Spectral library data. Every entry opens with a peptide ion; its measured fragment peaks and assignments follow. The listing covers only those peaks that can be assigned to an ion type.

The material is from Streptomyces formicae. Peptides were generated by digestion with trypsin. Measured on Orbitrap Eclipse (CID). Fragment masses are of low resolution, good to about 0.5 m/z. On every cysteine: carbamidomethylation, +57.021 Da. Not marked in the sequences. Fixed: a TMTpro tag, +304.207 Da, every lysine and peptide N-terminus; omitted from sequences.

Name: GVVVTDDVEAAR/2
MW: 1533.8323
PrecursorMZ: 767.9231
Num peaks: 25
317.13 8 y3
362.26 13 b1
433.26 5 a2
461.32 32 b2
545.35 97 y5
546.27 9 y5 M+1
560.32 34 b3
659.42 34 b4
660.33 59 y6
742.62 4 b5-H2O
758.89 11 prec-H2O(2+)
875.56 53 b6
876.41 25 y8
975.49 30 y9
976.45 5 y9 M+1
990.51 100 b7
1071.53 4 b8-H2O
1074.54 50 y10
1075.41 3 y10 M+1
1089.55 12 b8
1173.58 12 y11
1218.60 27 b9
1289.63 7 b10
1360.73 18 b11
1361.66 5 b11 M+1
Confidence: high

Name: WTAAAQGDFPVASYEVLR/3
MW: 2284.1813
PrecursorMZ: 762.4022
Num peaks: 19
288.19 11 y2
491.28 11 b1
516.29 13 y4
517.26 45 y9(2+)
626.82 49 b9(2+)
663.43 20 b3
679.34 16 y5
734.39 39 b4
805.32 30 b5
806.37 14 b5 M+1
837.39 22 y7
933.53 28 b6
936.41 11 y8
1033.57 100 y9
1034.59 77 y9 M+1
1105.52 25 b8
1180.59 10 y10
1252.59 37 b9
1253.51 30 b9 M+1
Confidence: high

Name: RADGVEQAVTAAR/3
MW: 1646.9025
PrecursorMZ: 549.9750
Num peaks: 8
324.15 83 b3(2+)
418.19 11 y4
461.22 100 b1
517.27 22 y5
532.31 21 b2
716.41 19 y7
717.31 10 y7 M+1
1001.52 33 y10
Confidence: high